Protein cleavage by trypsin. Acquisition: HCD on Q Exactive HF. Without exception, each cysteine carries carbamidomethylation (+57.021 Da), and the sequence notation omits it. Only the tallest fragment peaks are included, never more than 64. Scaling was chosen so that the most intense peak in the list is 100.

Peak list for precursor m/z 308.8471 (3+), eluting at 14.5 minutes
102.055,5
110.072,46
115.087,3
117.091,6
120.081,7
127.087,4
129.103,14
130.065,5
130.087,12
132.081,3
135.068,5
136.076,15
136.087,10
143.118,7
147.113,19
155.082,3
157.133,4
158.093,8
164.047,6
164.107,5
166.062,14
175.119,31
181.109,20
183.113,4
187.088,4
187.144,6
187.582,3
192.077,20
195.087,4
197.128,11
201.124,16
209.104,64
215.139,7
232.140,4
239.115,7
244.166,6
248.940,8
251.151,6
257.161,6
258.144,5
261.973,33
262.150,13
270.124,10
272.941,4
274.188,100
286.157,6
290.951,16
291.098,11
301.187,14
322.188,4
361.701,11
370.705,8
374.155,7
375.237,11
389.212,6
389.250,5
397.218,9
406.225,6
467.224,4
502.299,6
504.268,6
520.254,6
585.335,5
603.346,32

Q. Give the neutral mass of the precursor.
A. 923.519 Da, i.e. (m/z − 1.00728) × 3.

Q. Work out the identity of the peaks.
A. 110.072 immonium H; 157.133 a2; 158.093 y1-NH3; 175.119 y1; 257.161 y2-NH3; 274.188 y2; 322.188 b3; 361.701 y6-H2O^2; 370.705 y6^2; 389.212 y3; 397.218 y7-H2O^2; 406.225 y7^2; 467.224 internal HTLD; 502.299 y4; 585.335 y5-H2O; 603.346 y5

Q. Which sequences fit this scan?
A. IAHTLDVR (0.99)